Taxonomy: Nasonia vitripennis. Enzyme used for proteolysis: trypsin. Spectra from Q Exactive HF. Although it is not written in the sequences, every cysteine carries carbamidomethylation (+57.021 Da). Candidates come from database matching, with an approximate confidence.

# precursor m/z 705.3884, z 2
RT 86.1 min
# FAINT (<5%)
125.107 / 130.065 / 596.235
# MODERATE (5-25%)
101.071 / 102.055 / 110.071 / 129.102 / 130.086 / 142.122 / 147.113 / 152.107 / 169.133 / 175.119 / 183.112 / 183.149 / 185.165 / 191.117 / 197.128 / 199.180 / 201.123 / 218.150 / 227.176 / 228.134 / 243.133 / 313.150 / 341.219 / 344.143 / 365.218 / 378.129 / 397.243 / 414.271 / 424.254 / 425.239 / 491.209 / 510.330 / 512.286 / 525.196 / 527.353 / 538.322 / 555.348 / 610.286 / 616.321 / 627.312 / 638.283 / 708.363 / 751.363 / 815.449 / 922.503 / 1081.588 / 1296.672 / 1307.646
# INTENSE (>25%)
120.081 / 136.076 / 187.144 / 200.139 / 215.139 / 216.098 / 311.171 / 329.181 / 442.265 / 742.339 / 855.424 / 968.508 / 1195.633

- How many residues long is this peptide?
  It has 12 residues.

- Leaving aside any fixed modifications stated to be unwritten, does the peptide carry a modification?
  No.

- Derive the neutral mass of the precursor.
  Computed: 1408.762 Da. Method: (m/z − 1.00728) × 2.

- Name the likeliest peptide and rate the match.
  LTNLLLDDFFAK, very strong

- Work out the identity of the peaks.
  120.08 [imm. F]; 129.10 [y1-H2O]; 130.09 [y1-NH3]; 147.11 [y1]; 187.14 [a2]; 197.13 [b2-H2O]; 199.18 [internal LL-CO]; 200.14 [y2-H2O]; 201.12 [y2-NH3]; 215.14 [b2]; 216.10 [internal TN]; 218.15 [y2]; 227.18 [internal LL]; 228.13 [internal NL]; 311.17 [b3-H2O]; 329.18 [b3]; 341.22 [internal NLL]; 344.14 [internal LDD]; 365.22 [y3]; 378.13 [internal DDF]; 414.27 [a4]; 424.25 [b4-H2O]; 425.24 [b4-NH3]; 442.27 [b4]; 491.21 [internal LDDF]; 512.29 [y4]; 525.20 [internal DDFF]; 527.35 [a5]; 538.32 [b5-NH3]; 555.35 [b5]; 610.29 [y5-NH3]; 627.31 [y5]; 742.34 [y6]; 855.42 [y7]; 968.51 [y8]; 1081.59 [y9]; 1195.63 [y10]; 1296.67 [y11]